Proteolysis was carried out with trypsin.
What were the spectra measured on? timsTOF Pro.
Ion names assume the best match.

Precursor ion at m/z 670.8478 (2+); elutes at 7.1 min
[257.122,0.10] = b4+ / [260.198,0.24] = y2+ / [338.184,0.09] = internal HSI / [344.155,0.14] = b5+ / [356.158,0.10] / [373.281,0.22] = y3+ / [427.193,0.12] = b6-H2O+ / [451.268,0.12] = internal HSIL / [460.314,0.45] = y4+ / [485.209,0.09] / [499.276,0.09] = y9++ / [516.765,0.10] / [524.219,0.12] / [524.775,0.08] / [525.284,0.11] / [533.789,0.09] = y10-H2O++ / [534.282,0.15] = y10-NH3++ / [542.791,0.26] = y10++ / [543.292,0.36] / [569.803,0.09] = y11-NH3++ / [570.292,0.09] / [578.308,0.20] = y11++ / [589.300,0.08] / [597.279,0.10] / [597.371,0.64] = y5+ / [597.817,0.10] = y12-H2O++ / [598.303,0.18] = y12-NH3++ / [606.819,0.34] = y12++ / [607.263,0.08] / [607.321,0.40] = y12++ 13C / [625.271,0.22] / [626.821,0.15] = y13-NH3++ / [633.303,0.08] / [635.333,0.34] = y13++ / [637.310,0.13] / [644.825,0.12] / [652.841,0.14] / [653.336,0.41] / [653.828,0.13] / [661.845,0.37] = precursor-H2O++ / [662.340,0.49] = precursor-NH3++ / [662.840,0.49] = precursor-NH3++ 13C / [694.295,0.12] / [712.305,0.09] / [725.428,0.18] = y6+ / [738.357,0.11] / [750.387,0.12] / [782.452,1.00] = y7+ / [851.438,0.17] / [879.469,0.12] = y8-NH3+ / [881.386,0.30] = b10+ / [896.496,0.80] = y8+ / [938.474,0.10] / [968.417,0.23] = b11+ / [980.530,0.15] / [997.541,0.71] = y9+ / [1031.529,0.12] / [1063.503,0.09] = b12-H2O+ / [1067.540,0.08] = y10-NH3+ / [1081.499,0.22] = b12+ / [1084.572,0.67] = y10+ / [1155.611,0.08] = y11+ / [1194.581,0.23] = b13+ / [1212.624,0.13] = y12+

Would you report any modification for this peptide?
Modifications to report: none.

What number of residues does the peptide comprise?
14 residues long.

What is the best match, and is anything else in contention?
  AGGASTNGQHSILK (very high)

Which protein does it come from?
D-fructose-1,6-bisphosphate 1-phosphohydrolase (JYZ213_LOCUS39523, A0A815NCM1, Adineta steineri), residues 44 to 57.